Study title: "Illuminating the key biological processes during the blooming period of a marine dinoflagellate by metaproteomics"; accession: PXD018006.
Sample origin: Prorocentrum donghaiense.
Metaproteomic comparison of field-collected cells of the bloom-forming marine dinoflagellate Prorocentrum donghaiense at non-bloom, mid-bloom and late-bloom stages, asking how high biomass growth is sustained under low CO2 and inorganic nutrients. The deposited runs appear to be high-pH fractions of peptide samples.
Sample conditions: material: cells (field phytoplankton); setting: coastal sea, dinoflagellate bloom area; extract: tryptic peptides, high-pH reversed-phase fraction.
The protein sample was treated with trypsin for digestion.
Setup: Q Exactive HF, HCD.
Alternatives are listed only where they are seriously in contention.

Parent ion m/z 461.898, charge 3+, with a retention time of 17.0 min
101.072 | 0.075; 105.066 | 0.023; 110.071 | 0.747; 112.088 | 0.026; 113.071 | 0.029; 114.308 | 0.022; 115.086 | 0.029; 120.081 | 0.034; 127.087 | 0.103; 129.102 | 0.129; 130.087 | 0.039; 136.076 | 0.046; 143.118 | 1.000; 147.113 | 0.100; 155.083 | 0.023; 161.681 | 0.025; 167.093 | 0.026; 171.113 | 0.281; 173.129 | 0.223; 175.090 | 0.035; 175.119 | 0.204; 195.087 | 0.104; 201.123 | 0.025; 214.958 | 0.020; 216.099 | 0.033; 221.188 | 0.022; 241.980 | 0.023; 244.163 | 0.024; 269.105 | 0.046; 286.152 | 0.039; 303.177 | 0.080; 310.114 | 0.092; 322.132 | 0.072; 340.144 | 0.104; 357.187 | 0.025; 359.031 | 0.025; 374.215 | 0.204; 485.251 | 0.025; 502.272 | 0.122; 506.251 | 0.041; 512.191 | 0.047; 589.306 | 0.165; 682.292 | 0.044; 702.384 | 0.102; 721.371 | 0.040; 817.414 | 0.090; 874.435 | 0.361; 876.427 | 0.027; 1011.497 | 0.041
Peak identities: 175.119 [y1]; 303.177 [y2]; 374.215 [y3]; 502.272 [y4]; 589.306 [y5]; 702.384 [y6]; 817.414 [y7]; 874.435 [y8]; 1011.497 [y9]; 506.251 [y9++]; 171.113 [b2]; 682.292 [b7]; 286.152 [y2-NH3]; 357.187 [y3-NH3]; 143.118 [a2]; 167.093 [internal HG-CO]; 173.129 [internal LS-CO]; 195.087 [internal HG]; 201.123 [internal LS]; 216.099 [internal SQ]; 269.105 [internal MH]; 310.114 [internal HGN[+0.9840]]; 340.144 [internal AMH]; 101.072 [immonium Q]; 110.071 [immonium H]; 112.088 [immonium R-NH3]
Assignment: AVAMHGN[+0.9840]LSQAQR (99%)
Mods: deamidation on N7
Molecular formula: C56H94N20O19S
Calculated monoisotopic mass: 1382.6725 Da
Explained intensity: 82%
Backbone bonds with an ion: 10 of 12
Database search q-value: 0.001
Observed mass: 1382.672 Da
Order not shown by the fragments: A1-V2, A3-M4